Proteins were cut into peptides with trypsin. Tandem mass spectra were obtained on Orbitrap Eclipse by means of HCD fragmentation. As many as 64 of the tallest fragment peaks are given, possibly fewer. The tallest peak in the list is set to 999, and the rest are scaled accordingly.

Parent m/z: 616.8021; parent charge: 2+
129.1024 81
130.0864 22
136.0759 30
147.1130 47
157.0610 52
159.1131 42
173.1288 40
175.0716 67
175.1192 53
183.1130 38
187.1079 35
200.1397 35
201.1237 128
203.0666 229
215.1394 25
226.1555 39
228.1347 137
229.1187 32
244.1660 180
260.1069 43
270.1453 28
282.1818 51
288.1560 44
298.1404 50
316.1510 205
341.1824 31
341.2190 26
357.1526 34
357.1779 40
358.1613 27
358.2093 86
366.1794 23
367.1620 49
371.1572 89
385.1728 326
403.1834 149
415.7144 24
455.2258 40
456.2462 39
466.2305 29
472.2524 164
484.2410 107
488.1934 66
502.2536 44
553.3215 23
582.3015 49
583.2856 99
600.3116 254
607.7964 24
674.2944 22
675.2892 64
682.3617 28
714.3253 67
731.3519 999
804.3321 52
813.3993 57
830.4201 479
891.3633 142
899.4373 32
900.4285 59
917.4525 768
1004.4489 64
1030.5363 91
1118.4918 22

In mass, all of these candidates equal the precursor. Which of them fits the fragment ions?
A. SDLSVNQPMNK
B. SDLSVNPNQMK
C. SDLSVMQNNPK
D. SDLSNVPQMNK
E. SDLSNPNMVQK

The answer is SDLSVMQNNPK, option C. Matching b and y ions: 11 for A, 11 for B, 15 for C, 8 for D and 8 for E.

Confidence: 99%
Fragment ions:
731.3519 y6
917.4525 y8
830.4201 y7
385.1728 b4-18
600.3116 y5
203.0666 b2
316.1510 b3
244.1660 y2
472.2524 y4
403.1834 b4
201.1237 int LS
484.2410 b5-18
583.2856 y5-17
1030.5363 y9
358.2093 y3
129.1024 y1-18
714.3253 y6-17
175.0716 a2
488.1934 int MQNN
900.4285 y8-17
813.3993 y7-17
298.1404 b3-18
147.1130 y1
288.1560 a3
502.2536 b5
260.1069 int MQ
159.1131 int SV-28
173.1288 int LS-28
455.2258 y4-17
226.1555 y2-18
183.1130 int LS-18
187.1079 int SV
357.1526 int QNN
229.1187 int DL
899.4373 y8-18
341.1824 y3-17
415.7144 y7^2
607.7964 prec-18^2
366.1794 y6^2
130.0864 y1-17